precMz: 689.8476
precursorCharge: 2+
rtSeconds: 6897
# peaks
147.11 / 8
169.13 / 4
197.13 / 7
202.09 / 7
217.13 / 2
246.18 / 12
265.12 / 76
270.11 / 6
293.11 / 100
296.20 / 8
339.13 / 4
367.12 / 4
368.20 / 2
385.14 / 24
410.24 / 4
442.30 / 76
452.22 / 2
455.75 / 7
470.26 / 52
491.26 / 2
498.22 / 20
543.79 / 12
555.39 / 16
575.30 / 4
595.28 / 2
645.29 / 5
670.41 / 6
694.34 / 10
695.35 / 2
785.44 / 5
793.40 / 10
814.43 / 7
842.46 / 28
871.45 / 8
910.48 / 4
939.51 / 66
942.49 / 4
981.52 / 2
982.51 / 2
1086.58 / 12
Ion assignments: y1 (147.11); y2 (246.18); y4 (442.30); y5 (555.39); y6 (670.41); y7 (785.44); y8 (842.46); y9 (939.51); y9^2 (470.26); y10 (1086.58); y10^2 (543.79); b2 (293.11); a2 (265.12); int(PV-CO) (169.13); int(PV) (197.13); int(PGD) (270.11); int(PVV) (296.20); int(PGDD) (385.14); int(PGDDI) (498.22); int(PGDDIP) (595.28)
Top candidate: YEFPGDDIPVVK
How sure: 99%
Modified residues: none
Precursor error: -0.7 ppm
Matched intensity: 85%
Protein match: Elongation factor Tu (tuf, Q6MJ00)
Protein's organism: Bdellovibrio bacteriovorus
Measured neutral mass: 1377.681 Da
Stretches of unproven order: Y1-E2, P9-V10
Apparently also in the isolation window: WGVSAAAPVAAAAAGPAAAVEEK, charge 3, m/z 689.03; its peaks: y5 (575.30); y8 (814.43); y9 (871.45); b10 (910.48); y10 (942.49); b11 (981.52)

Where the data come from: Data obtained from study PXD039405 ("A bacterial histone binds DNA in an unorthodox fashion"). The sample: organism: Bdellovibrio bacteriovorus; material: cells; extract: whole cell extract; method: Q Exactive, HCD, 120 min gradient. Digestion: trypsin. Note that fragmentation was by HCD.